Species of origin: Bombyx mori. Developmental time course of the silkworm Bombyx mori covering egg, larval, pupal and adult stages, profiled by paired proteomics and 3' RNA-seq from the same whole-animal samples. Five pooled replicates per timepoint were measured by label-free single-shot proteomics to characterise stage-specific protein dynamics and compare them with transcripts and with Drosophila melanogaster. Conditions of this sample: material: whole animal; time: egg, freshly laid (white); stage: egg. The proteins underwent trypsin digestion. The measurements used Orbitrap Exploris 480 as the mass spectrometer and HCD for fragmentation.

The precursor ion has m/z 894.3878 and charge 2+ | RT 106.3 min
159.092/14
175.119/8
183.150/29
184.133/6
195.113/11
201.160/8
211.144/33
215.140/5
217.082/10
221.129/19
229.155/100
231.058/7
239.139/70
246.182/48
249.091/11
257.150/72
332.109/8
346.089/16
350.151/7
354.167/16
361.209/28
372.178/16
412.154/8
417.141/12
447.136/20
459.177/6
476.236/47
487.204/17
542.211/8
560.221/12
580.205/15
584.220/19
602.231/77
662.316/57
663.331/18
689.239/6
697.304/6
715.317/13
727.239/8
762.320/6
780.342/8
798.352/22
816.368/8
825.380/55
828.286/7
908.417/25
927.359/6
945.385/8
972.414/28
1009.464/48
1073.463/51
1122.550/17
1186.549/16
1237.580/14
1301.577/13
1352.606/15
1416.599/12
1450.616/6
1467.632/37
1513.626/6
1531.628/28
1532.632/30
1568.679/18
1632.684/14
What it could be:
1. (+42.01)-ITDDDLTM(+15.99)YWDDVK 85%
Chemical formula: C78H114N16O30S
Precursor error: +0.2 ppm
Intensity explained: 85%
Backbone bonds with an ion: 12 of 13
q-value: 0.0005
Ion assignments: 159.092 -> imm(W); 215.140 -> internal-LT; 217.082 -> internal-TD; 229.155 -> a2; 239.139 -> b2-H2O; 246.182 -> y2; 249.091 -> internal-TM(+15.99); 257.150 -> b2; 332.109 -> internal-TDD; 346.089 -> internal-DDD; 350.151 -> internal-YW; 354.167 -> b3-H2O; 361.209 -> y3; 372.178 -> b3; 412.154 -> internal-TM(+15.99)Y; 417.141 -> internal-WDD; 447.136 -> internal-TDDD; 476.236 -> y4; 487.204 -> b4; 580.205 -> internal-YWDD; 584.220 -> b5-H2O; 602.231 -> b5; 662.316 -> y5; 697.304 -> b6-H2O; 715.317 -> b6; 798.352 -> b7-H2O; 816.368 -> b7; 825.380 -> y6; 908.417 -> y7-CH4SO; 945.385 -> b8-H2O; 972.414 -> y7; 1009.464 -> y8-CH4SO; 1073.463 -> y8; 1122.550 -> y9-CH4SO; 1186.549 -> y9; 1237.580 -> y10-CH4SO; 1301.577 -> y10; 1352.606 -> y11-CH4SO; 1416.599 -> y11; 1467.632 -> y12-CH4SO; 1513.626 -> y12-H2O; 1531.628 -> y12; 1532.632 -> y12 isotope; 1568.679 -> y13-CH4SO; 1632.684 -> y13